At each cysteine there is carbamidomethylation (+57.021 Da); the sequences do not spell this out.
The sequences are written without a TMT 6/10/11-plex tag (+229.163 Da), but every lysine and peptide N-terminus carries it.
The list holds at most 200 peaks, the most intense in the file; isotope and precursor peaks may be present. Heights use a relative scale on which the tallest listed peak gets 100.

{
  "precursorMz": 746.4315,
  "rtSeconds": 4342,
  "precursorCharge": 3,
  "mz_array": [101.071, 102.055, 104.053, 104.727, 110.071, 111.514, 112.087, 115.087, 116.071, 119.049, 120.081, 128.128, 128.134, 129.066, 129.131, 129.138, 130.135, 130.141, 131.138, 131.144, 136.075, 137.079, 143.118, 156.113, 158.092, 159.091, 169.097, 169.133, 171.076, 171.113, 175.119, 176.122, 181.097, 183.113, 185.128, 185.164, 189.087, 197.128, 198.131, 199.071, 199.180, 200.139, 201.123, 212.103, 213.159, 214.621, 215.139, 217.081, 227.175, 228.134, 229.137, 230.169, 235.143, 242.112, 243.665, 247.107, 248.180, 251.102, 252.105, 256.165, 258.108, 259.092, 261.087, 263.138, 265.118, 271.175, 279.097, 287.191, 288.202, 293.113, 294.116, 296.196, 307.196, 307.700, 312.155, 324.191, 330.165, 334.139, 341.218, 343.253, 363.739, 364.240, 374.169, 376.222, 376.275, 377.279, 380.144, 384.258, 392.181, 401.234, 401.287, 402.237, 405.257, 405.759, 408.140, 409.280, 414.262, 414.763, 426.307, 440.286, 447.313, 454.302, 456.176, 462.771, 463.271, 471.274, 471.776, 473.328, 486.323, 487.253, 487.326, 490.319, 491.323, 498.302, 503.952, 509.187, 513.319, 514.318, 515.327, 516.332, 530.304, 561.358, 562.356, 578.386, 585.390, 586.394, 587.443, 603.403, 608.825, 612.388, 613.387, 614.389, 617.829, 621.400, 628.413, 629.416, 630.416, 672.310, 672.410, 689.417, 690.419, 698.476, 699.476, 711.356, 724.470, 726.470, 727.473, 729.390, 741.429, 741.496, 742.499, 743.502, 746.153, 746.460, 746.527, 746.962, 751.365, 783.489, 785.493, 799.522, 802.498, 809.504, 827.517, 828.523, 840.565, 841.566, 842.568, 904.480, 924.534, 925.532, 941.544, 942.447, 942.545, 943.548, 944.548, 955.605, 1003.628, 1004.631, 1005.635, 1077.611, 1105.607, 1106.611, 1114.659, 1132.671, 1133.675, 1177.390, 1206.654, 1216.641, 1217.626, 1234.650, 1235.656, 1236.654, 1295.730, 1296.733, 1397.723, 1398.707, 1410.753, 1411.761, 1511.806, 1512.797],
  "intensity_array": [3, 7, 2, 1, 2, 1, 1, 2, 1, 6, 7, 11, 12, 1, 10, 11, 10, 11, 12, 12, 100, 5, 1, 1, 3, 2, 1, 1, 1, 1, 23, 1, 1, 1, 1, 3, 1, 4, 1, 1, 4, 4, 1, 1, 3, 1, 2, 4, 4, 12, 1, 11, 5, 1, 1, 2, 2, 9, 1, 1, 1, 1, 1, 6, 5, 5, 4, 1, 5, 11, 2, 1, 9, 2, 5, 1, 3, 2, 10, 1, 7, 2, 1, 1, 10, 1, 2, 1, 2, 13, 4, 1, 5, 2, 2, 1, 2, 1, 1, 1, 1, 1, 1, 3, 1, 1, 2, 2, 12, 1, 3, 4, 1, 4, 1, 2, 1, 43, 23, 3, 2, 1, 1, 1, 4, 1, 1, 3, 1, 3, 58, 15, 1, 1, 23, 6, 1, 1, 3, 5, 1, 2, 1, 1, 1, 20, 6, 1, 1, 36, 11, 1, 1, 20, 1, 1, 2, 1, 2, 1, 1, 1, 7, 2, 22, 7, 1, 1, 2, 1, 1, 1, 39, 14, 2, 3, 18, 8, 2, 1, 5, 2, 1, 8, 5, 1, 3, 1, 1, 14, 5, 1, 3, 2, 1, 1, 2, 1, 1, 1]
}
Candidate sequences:
1. GNIVLTDYEYVILNILR: firm
Chemical formula: C101[13C]4H170N23[15N]O29; Explained intensity: 81%; Backbone bonds with an ion: 15 of 16; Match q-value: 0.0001; Source protein: Ribosome quality control complex subunit NEMF (NEMF, O60524); Neutral mass: 2236.273 Da
Fragment matches: [(136.075, "Y immonium"), (613.387, "b4"), (514.318, "b3"), (942.545, "b7"), (741.496, "y6"), (628.413, "y5"), (175.119, "y1"), (840.565, "y7"), (726.470, "b5"), (1003.628, "y8"), (614.389, "b4 isotope"), (943.548, "b7 isotope"), (1234.650, "b9"), (401.234, "b2"), (131.144, "reporter ion"), (228.134, "int. NI"), (128.134, "reporter ion"), (486.323, "a3"), (131.138, "reporter ion"), (129.138, "reporter ion"), (742.499, "y6 isotope"), (128.128, "reporter ion"), (130.141, "reporter ion"), (230.169, "cleaved tag"), (293.113, "int. YE"), (130.135, "reporter ion"), (129.131, "reporter ion"), (341.218, "int. ILN"), (251.102, "int. DY-CO"), (1004.631, "y8 isotope"), (1132.671, "y9"), (827.517, "b6"), (102.055, "E immonium"), (841.566, "y7 isotope"), (263.138, "int. YV"), (727.473, "b5 isotope"), (629.416, "y5 isotope"), (288.202, "y2"), (235.143, "int. YV-CO"), (265.118, "int. YE-CO"), (137.079, "Y immonium isotope"), (1133.675, "y9 isotope"), (271.175, "y2-NH3"), (1235.656, "b9 isotope"), (1105.607, "b8"), (312.155, "int. LTD-H2O"), (498.302, "y4-NH3"), (217.081, "int. TD"), (197.128, "int. LT-H2O"), (279.097, "int. DY"), (585.390, "a4"), (401.287, "y3"), (227.175, "int. IL"), (200.139, "int. NI-CO"), (199.180, "int. IL-CO"), (213.159, "int. IV"), (330.165, "int. LTD"), (1295.730, "y10"), (185.164, "int. IV-CO"), (158.092, "y1-NH3"), (487.326, "a3 isotope"), (1206.654, "a9"), (1410.753, "y11"), (509.187, "int. TDYE"), (828.523, "b6 isotope"), (1106.611, "b8 isotope"), (1005.635, "y8 2nd isotope"), (924.534, "b7-H2O"), (1296.733, "y10 isotope"), (392.181, "int. EYV"), (944.548, "b7 2nd isotope"), (408.140, "int. DYE"), (698.476, "a5"), (215.139, "int. LT"), (294.116, "int. YE isotope"), (380.144, "int. TDY"), (376.222, "int. YVI"), (440.286, "int. NIVL"), (1236.654, "b9 2nd isotope"), (1114.659, "y9-H2O"), (1077.611, "a8"), (454.302, "int. ILNI"), (1411.761, "y11 isotope"), (112.087, "R-NH3 immonium"), (384.258, "y3-NH3"), (809.504, "b6-H2O"), (586.394, "a4 isotope"), (743.502, "y6 2nd isotope"), (287.191, "b1"), (229.137, "int. NI isotope"), (630.416, "y5 2nd isotope"), (189.087, "int. TD-CO"), (1511.806, "y12"), (724.470, "y6-NH3"), (374.169, "int. EYV-H2O"), (1512.797, "y12 isotope"), (176.122, "y1 isotope"), (842.568, "y7 2nd isotope"), (1397.723, "b10"), (456.176, "int. YEY"), (1217.626, "b9-NH3"), (699.476, "a5 isotope"), (1216.641, "b9-H2O"), (925.532, "b7-H2O isotope"), (252.105, "int. DY-CO isotope"), (199.071, "int. TD-H2O"), (402.237, "b2 isotope"), (799.522, "a6"), (198.131, "int. LT-H2O isotope")]

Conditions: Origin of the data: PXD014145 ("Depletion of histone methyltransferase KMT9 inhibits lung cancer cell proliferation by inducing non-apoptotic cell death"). The sample was sourced from Homo sapiens. Sample conditions: strain: A549; material: cells; time: 3 days after transfection; medium: DMEM with 10% fetal calf serum; mixed conditions: siControl and siKMT9alpha knock-down, 4 replicates each. The digestion used trypsin. How were the spectra acquired? On Q Exactive, using HCD.